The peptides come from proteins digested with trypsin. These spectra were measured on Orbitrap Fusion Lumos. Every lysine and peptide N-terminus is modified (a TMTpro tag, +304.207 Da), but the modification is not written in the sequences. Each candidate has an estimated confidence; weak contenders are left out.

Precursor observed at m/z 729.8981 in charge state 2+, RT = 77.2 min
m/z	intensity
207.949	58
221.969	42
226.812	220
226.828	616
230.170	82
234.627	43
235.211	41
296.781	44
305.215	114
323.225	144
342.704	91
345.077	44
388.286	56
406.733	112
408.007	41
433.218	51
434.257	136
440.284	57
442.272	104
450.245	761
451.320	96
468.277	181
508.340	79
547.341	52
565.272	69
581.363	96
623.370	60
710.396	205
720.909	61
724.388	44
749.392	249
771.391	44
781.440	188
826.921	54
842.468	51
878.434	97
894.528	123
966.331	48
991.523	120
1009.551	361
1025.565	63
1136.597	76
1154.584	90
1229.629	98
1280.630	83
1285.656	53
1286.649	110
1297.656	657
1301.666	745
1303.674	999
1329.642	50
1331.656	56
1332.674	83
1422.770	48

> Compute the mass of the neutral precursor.
1457.782 Da; that is (m/z − 1.00728) times 2.

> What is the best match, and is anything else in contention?
YLEALDFQR (prob. 99%)

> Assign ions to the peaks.
y3 (450.25), y4 (565.27), y6 (749.39), y7 (878.43), y8 (991.52), b1 (468.28), b2 (581.36), b3 (710.40), b4 (781.44), b5 (894.53), b6 (1009.55), y3-NH3 (433.22), a1 (440.28), whole tag (305.22)

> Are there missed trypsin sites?
None.

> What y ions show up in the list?
y3, y4, y6, y7 and y8.

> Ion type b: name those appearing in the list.
b1, b2, b3, b4, b5 and b6.